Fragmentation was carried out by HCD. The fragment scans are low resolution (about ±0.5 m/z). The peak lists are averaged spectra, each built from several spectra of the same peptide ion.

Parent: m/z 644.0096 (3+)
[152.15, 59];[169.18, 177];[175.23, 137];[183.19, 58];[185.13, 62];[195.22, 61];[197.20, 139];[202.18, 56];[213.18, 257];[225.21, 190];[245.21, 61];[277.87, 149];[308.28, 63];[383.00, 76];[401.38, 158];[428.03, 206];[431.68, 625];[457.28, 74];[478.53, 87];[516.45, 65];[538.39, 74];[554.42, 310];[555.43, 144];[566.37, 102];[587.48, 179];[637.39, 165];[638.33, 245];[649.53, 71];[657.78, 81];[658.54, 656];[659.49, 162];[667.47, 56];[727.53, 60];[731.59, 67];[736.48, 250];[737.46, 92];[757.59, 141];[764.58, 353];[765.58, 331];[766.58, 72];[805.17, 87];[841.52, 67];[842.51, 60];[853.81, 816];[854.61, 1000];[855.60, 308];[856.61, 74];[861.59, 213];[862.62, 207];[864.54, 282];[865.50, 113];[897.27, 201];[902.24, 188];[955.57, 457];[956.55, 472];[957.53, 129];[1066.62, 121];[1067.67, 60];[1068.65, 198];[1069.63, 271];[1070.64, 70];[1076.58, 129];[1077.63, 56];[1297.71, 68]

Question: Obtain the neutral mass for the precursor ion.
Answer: 1929.007 Da, obtained as 3 × (m/z − 1.00728).

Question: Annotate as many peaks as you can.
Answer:
175.23,y1
401.38,y3
516.45,y4
587.48,y5
658.54,y6
757.59,y7
854.61,y8
428.03,y8²⁺
1066.62,y10
202.18,b2
566.37,b5
637.39,b6
736.48,b7
864.54,b8
1076.58,b10
185.13,b2-NH3
659.49,y6 13C
737.46,b7 13C
855.60,y8 13C
865.50,b8 13C
1067.67,y10 13C
1077.63,b10 13C

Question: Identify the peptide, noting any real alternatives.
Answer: SNNLHAVQPDPVAADILR [99%]

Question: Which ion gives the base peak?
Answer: m/z 854.61, ion y8, the last 8 residues (PVAADILR), charge 1+.

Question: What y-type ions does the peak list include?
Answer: y1, y3, y4, y5, y6, y7, y8 and y10.

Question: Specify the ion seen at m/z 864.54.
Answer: m/z 864.54 = b8; the first 8 residues (SNNLHAVQ), charge 1+.

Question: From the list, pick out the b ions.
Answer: b2, b5, b6, b7, b8 and b10.